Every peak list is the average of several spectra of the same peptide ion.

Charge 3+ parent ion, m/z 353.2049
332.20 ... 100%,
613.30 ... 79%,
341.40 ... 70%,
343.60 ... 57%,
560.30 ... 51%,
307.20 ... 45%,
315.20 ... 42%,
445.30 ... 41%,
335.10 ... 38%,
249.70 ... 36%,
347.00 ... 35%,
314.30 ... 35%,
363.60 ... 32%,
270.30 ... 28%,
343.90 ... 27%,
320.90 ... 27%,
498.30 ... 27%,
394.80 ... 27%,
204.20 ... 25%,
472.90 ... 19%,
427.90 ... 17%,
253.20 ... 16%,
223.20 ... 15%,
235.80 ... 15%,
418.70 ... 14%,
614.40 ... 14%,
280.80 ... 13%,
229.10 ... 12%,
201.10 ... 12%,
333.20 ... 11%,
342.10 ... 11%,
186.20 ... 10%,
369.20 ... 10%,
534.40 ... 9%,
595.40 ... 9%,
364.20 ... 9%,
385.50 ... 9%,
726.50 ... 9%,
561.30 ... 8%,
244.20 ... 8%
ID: LRVEDIQGK
ID confidence: 0.99
Monoisotopic mass: 1056.5928 Da | Explained intensity: 65%
What each peak is: 204.20 y2, 223.20 y4²⁺, 249.70 b4²⁺, 253.20 b2-NH3, 270.30 b2, 280.80 y5²⁺, 307.20 b5²⁺, 332.20 y3, 341.40 a3, 363.60 b6²⁺, 369.20 b3, 394.80 y7²⁺, 418.70 b7-H2O²⁺, 427.90 b7²⁺, 445.30 y4, 472.90 y8²⁺, 498.30 b4, 560.30 y5, 561.30 y5+i, 613.30 b5, 614.40 b5+i, 726.50 b6

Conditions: Species of origin: Schizosaccharomyces pombe. Method used for fragmentation: CID. The fragment scans are low resolution (about ±0.5 m/z).